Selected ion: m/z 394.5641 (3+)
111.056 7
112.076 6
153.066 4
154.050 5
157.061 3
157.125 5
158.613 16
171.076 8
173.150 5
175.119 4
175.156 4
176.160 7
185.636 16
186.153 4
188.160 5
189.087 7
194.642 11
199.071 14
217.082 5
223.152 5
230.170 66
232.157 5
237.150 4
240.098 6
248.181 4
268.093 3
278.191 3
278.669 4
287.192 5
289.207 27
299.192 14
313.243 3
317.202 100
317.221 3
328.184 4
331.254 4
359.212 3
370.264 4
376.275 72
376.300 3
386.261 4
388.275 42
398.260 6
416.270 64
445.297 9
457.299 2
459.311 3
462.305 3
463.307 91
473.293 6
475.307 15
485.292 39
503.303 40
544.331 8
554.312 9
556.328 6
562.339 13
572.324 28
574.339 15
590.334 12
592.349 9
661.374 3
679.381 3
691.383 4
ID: [+229.1629]-SVSSESK[+229.1629]
Conf.: 99%
Mass error: -0.0 ppm | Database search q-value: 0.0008 | Precursor neutral mass: 1180.670 Da
Ions assigned:
317.20 b1+
463.31 y2+
376.28 y1+
230.17 cleaved tag
416.27 b2+
388.28 a2+
503.30 b3+
485.29 b3-H2O+
572.32 b4-H2O+
289.21 a1+
475.31 a3+
574.34 y3-H2O+
199.07 internal-SE-H2O
562.34 a4+
590.33 b4+
445.30 y2-H2O+
592.35 y3+
189.09 internal-SE-CO
398.26 b2-H2O+
223.15 y2-H2O++
217.08 internal-SE
232.16 y2++
661.37 y4-H2O+
679.38 y4+

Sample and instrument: organism=Lathyrus oleraceus subsp. oleraceus. Sample conditions: material: seed protein isolate. Proteins were cut into peptides with trypsin. Instrument: Q Exactive; fragmentation: HCD.